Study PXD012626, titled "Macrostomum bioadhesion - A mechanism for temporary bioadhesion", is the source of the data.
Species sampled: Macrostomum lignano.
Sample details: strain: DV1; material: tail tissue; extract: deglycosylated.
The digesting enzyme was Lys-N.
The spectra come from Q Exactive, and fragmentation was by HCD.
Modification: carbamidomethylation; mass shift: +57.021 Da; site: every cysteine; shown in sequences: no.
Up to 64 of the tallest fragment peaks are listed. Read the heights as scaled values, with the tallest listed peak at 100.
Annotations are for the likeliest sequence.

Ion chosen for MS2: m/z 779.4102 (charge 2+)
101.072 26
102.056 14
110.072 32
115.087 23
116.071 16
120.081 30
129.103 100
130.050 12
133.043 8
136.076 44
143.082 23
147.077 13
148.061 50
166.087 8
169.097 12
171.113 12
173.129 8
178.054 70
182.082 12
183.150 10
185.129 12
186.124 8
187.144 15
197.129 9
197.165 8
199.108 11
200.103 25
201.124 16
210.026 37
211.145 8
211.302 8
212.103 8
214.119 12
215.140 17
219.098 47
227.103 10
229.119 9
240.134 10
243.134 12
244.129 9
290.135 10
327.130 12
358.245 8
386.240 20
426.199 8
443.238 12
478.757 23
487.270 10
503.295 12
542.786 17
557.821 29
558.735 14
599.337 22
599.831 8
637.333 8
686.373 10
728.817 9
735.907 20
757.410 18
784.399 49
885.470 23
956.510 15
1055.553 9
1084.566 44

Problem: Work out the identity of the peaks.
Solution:
101.072,imm. Q
102.056,imm. E
130.050,y1-H2O+
148.061,y1+
214.119,int. AAA
219.098,y2+
290.135,y3+
443.238,b8++
478.757,b9++
542.786,b10++
599.337,b5+
686.373,b6+
757.410,b7+
885.470,b8+
956.510,b9+
1084.566,b10+

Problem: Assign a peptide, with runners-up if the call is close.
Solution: KIEDLSAQAQIAAAE
Match probability: 99%

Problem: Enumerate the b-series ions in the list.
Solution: b5, b6, b7, b8, b9 and b10.